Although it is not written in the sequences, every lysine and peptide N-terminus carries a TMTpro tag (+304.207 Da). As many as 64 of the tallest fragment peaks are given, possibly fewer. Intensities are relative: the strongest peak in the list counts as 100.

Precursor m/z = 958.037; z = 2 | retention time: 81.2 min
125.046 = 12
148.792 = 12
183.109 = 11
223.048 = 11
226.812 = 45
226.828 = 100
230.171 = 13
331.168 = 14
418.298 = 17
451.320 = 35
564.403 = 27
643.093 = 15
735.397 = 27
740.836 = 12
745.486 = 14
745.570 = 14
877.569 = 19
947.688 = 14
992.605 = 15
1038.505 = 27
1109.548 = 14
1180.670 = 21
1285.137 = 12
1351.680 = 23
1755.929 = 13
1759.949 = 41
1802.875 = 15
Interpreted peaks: 418.298: b1, 451.320: y1, 564.403: y2, 735.397: b3, 877.569: y5, 992.605: y6, 1038.505: b6, 1109.548: b7, 1180.670: y8, 1351.680: b9
Candidates, best first:
1. IW[Oxidation]DSTDALELK (75%)
Measured neutral mass: 1914.059 Da

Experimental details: Digestion was done with trypsin. The mass spectrometer used for acquisition was Orbitrap Fusion Lumos.